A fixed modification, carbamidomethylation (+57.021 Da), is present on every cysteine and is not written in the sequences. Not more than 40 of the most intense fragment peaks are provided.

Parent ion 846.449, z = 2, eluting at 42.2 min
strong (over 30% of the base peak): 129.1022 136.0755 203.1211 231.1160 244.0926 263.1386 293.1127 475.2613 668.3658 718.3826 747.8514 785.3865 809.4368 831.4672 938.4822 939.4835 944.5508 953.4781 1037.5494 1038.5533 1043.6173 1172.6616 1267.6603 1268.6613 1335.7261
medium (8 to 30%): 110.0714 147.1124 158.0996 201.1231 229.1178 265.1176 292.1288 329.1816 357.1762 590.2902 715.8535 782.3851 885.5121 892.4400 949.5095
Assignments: y_1 = 147.11 | y_4 = 475.26 | y_5 = 590.29 | y_6 = 718.38 | y_7 = 831.47 | y_8 = 944.55 | y_9 = 1043.62 | y_10 = 1172.66 | y_11 = 1335.73 | y_11^2 = 668.37 | b_3 = 244.09 | b_4 = 357.18 | y_1-H2O = 129.10 | a_4 = 329.18 | Y immonium = 136.08
Top hit: DAGIYEVILKDDRGK (prob. 0.99)
Modifications: none | Chemical formula: C74H122N20O25 | Bond coverage: 10 of 14 | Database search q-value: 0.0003 | Protein match: Myomesin-1 (MYOM1, P52179) | Location: 1422-1436 | Organism: Homo sapiens | Order not shown by the fragments: D1-G3, D12-G14

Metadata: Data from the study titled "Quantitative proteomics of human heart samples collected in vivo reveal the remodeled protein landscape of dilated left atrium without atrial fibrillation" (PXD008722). Organism: Homo sapiens. Conditions of this sample: material: right atrium biopsy; clinical group: mitral valve regurgitation; fraction: 12. Peptides were produced with trypsin as the protease. Measured on Q Exactive (HCD).